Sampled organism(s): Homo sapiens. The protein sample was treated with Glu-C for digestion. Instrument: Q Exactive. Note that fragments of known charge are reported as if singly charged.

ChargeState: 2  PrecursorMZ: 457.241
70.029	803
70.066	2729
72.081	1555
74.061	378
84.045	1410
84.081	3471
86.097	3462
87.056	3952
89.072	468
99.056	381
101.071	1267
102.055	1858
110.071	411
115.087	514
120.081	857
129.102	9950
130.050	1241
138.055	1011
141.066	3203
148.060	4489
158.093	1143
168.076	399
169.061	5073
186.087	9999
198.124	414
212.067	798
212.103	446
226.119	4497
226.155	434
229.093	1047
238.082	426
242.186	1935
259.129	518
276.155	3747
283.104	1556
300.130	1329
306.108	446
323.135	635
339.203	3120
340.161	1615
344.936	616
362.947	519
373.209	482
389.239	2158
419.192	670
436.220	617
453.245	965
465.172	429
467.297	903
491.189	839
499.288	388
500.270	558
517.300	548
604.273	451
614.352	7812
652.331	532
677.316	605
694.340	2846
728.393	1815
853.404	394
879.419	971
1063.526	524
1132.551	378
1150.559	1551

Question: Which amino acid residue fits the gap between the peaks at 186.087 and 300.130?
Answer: The residue mass of asparagine (N) is 114.043, which matches the gap of 114.043.

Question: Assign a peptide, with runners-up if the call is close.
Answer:
  ANNPQLKE [very strong, 99%]

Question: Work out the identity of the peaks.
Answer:
148.060,y1
276.155,y2
389.239,y3
517.300,y4
614.352,y5
728.393,y6
186.087,b2
300.130,b3
130.050,y1-H2O
259.129,y2-NH3
499.288,y4-H2O
500.270,y4-NH3
168.076,b2-H2O
169.061,b2-NH3
283.104,b3-NH3
158.093,a2
198.124,int(PQ-CO)
212.103,int(NP)
226.119,int(PQ)
229.093,int(NN)
242.186,int(LK)
339.203,int(PQL)
340.161,int(NPQ)
453.245,int(NPQL)
467.297,int(PQLK)
70.066,immonium P
84.045,immonium E-H2O
84.081,immonium K-NH3
86.097,immonium L/I
87.056,immonium N
101.071,immonium Q
102.055,immonium E